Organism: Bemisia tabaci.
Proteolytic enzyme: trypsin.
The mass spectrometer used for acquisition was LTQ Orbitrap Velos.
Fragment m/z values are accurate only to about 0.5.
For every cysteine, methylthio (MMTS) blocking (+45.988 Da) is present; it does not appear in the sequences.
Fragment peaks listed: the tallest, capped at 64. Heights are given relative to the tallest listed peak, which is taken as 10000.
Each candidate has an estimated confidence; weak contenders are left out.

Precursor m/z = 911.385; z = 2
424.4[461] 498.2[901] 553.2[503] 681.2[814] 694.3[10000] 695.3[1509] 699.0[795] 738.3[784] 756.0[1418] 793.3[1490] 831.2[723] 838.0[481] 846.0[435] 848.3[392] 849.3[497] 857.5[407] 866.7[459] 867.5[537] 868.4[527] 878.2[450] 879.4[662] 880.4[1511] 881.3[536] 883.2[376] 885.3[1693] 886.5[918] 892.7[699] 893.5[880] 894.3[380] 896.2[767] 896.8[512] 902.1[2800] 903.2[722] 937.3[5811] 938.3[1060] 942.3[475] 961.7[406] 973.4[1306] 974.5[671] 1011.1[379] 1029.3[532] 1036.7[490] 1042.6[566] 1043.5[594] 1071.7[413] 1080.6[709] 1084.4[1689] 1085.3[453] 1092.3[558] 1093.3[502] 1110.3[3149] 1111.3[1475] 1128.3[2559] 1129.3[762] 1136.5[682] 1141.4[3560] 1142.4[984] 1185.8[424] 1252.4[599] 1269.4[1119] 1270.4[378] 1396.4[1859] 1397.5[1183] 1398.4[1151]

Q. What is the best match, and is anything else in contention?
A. MYEEQGFGSVPVCMAK (99%)

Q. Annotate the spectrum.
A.
m/z 498.2: y4
m/z 553.2: b4
m/z 681.2: b5
m/z 694.3: y6
m/z 695.3: y6 M+1
m/z 738.3: b6
m/z 793.3: y7
m/z 846.0: y15^2+
m/z 867.5: b7-H2O
m/z 880.4: y8
m/z 881.3: y8 M+1
m/z 885.3: b7
m/z 886.5: b7 M+1
m/z 902.1: p-H2O^2+
m/z 937.3: y9
m/z 938.3: y9 M+1
m/z 942.3: b8
m/z 1029.3: b9
m/z 1084.4: y10
m/z 1085.3: y10 M+1
m/z 1110.3: b10-H2O
m/z 1111.3: b10-H2O M+1
m/z 1128.3: b10
m/z 1129.3: b10 M+1
m/z 1141.4: y11
m/z 1142.4: y11 M+1
m/z 1252.4: y12-NH3
m/z 1269.4: y12
m/z 1270.4: y12 M+1

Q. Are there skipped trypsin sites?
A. Missed cleavages: none.

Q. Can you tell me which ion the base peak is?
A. The peak at m/z 694.3 is y6: the last 6 residues (PVCMAK), charge 1+.

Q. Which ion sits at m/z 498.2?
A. m/z: 498.2 | Ion: y4 | Description: the last 4 residues (CMAK), charge 1+